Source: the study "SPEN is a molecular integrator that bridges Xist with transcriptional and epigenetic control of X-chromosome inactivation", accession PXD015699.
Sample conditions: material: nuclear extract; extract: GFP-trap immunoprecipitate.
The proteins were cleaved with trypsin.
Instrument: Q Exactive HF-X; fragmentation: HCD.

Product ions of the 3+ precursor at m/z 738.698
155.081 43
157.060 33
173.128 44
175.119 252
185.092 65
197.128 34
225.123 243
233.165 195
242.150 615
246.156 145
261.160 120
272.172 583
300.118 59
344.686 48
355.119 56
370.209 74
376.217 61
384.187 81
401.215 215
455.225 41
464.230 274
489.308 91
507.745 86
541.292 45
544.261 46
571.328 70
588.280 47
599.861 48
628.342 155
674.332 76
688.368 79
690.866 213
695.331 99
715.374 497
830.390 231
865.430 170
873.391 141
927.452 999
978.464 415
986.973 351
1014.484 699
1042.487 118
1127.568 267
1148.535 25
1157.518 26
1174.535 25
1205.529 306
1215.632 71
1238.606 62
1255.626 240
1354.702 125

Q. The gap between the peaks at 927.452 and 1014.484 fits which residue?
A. Subtraction gives 87.032, which matches the residue mass of serine (S) (87.032).

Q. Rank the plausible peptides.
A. {"IQQDSGCKVQISPDSGGLPER": "99%"}

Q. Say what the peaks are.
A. y_9 = 927.452; y_10 = 1014.484; b_2 = 242.150; y_7 = 715.374; y_19-17^2 = 978.464; y_19^2 = 986.973; y_9^2 = 464.230; y_11 = 1127.568; y_1 = 175.119; b_2-17 = 225.123; y_12 = 1255.626; y_3 = 401.215; y_17^2 = 865.430; y_6 = 628.342; y_13 = 1354.702; y_20-17^2 = 1042.487; y_10^2 = 507.745; y_3-17 = 384.187; b_3 = 370.209; int. SP = 185.092; y_12-17 = 1238.606; int. SPD = 300.118; b_10^2 = 544.261; y_9-18^2 = 455.225

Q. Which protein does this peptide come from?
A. Far upstream element-binding protein 2 (Khsrp, Q3U0V1), residues 171 to 191.

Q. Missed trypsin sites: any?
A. The count is 1, after K8.

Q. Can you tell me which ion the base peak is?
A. m/z 927.452 is identified as y_9, representing the last 9 residues (PDSGGLPER), charge 1+.

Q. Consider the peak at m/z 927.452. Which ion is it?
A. Ion: y_9. m/z: 927.452. Corresponds to the last 9 residues (PDSGGLPER), charge 1+.